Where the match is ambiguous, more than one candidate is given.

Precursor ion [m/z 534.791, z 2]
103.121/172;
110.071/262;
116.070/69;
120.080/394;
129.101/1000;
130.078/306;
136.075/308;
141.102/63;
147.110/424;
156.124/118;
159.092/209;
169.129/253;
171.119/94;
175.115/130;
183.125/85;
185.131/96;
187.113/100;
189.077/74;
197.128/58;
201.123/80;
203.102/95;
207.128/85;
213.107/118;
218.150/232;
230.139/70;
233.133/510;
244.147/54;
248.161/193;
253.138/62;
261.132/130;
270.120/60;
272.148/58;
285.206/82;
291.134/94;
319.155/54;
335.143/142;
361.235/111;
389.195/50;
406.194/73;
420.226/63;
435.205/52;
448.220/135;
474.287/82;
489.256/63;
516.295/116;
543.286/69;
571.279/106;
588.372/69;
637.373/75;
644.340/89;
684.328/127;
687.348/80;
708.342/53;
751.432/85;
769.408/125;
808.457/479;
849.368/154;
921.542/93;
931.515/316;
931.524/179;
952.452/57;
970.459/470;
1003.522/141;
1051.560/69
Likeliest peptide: M(ox)LGYNLITK (0.99)
Mods: oxidation on M1
Molecular formula: C48H81N11O14S
Calculated mass: 1067.5685 Da
Bond coverage: 7 of 8
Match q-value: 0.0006
Order not fixed by the main ion series: N5-L6
What each peak is: 136.075: imm Y, 147.110: y1, 197.128: b2-CH4SO, 233.133: a2, 248.161: y2, 261.132: b2, 448.220: internal LGYN, 588.372: y5, 644.340: b6-CH4SO, 708.342: b6, 751.432: y6, 808.457: y7, 921.542: y8

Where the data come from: The peptides result from digestion with trypsin.